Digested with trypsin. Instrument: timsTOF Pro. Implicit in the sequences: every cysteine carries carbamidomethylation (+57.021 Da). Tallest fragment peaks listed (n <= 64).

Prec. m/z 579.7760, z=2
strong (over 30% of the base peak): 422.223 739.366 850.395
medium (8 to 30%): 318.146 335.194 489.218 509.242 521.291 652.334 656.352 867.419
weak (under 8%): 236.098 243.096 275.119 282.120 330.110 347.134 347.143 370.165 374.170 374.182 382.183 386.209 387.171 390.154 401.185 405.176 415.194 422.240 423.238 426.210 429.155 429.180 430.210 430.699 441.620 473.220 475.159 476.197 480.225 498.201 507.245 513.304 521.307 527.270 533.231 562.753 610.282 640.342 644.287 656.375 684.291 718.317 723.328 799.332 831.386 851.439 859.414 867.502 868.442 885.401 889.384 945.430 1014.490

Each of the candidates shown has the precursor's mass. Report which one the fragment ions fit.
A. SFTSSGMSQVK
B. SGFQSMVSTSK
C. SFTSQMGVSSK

Best fit: B
Matched ions (b and y): 0 for A, 7 for B and 0 for C.

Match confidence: near certain
Peak annotations:
int. SMV: 318.146
y3: 335.194
y4: 422.223
y5: 521.291
y6: 652.334
y7: 739.366
y8-NH3: 850.395
y8: 867.419
y9: 1014.490